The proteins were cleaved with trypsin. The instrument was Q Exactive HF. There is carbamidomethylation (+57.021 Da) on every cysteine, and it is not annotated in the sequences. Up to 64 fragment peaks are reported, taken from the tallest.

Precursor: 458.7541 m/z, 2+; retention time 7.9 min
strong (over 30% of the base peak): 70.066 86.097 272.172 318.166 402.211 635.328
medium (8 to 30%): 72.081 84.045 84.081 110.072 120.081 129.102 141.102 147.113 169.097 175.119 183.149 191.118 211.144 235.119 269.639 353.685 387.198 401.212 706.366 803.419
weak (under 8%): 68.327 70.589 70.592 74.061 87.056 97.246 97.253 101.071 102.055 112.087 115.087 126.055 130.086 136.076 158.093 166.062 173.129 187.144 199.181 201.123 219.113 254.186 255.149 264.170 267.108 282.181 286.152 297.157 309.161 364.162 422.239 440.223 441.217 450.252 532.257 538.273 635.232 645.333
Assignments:
175.119 y1+ +R
272.172 y2+ +P
401.212 y3+ +E
538.273 y4+ +H
269.639 y4++
635.328 y5+ +P
318.166 y5++
706.366 y6+ +A
353.685 y6++
803.419 y7+ +P
402.211 y7++
211.144 b2+ +LP
282.181 b3+ +A
645.333 b6+ +PHE
158.093 y1-NH3+
255.149 y2-NH3+
309.161 y5-H2O++
264.170 b3-H2O+
183.149 a2+
254.186 a3+
141.102 int(PA-CO)
169.097 int(PA)
235.119 int(PH)
267.108 int(HE)
364.162 int(PHE)
70.066 imm. P
84.045 imm. E-H2O
86.097 imm. L/I
102.055 imm. E
110.072 imm. H
112.087 imm. R-NH3
Likeliest peptide: LPAPHEPR
Reliability: 0.99
Elemental formula: C41H65N13O11
Calculated monoisotopic mass: 915.4926 Da
Share of listed intensity explained: 78%
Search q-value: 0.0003
Order taken from the database: none